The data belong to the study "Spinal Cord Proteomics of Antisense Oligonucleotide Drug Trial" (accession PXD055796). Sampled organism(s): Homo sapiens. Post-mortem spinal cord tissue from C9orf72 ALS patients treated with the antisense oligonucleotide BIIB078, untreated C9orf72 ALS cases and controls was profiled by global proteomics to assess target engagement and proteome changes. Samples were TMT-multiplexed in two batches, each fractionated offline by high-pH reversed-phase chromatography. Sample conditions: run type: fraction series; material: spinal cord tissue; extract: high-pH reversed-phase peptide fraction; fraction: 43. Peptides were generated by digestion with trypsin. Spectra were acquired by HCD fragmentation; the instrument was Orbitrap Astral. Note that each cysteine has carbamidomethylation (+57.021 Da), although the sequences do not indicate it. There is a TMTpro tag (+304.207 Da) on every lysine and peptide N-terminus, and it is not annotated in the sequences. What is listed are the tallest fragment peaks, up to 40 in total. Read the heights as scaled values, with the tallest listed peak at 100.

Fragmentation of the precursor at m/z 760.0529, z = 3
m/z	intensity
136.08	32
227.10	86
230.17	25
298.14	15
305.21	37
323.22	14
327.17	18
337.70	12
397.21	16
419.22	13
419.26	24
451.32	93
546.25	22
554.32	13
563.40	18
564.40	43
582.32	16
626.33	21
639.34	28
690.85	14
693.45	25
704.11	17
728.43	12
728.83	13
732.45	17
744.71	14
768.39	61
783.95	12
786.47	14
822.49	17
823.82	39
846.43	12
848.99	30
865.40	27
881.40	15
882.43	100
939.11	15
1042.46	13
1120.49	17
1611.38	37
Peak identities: y1 = 451.32 | y2 = 564.40 | y3 = 693.45 | y4 = 822.49 | b1 = 419.26 | b2 = 582.32 | b3 = 639.34 | b4 = 768.39 | b5 = 882.43 | b5-NH3 = 865.40 | a2 = 554.32 | int. PE = 227.10 | int. PEA = 298.14 | Y immonium = 136.08 | intact tag = 305.21
Best match: NYGENPEAYNEELK, very high
Chemical formula: C88[13C]14H154N20[15N]4O34
Calculated mass: 2277.1410 Da
Mass error: -1.8 ppm
Backbone bonds with an ion: 9 of 13
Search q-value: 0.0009